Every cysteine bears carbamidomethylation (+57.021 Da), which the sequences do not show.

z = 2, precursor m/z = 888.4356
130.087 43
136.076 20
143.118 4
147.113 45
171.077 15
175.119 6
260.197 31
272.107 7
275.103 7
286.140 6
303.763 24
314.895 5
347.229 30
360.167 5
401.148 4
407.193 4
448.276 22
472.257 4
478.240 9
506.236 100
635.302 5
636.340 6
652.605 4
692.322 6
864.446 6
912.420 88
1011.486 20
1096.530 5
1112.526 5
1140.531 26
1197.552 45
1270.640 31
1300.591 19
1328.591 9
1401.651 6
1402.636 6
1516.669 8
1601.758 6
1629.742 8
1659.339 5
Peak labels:
175.12 → y1
636.34 → y5
912.42 → y7
864.45 → b7
1140.53 → b9
1197.55 → b10
1601.76 → b13
1112.53 → a9
136.08 → immonium Y
Call: SLLRFSCEM(+15.99)GYQLR
Confidence in the match: 0.85
Close rivals: anything else, 0.15
Mods: oxidation on M9 | Error: +4.0 ppm | Backbone bonds with an ion: 4 of 13 | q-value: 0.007 | Protein match: CUB and Sushi multiple domains 1 (CSMD1, F6PJL8) | Location: 2940-2953 | Observed mass: 1774.857 Da

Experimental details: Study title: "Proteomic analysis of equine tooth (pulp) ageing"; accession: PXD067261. Derived from Equus caballus. The digest was prepared with trypsin. Data were collected on Q Exactive HF.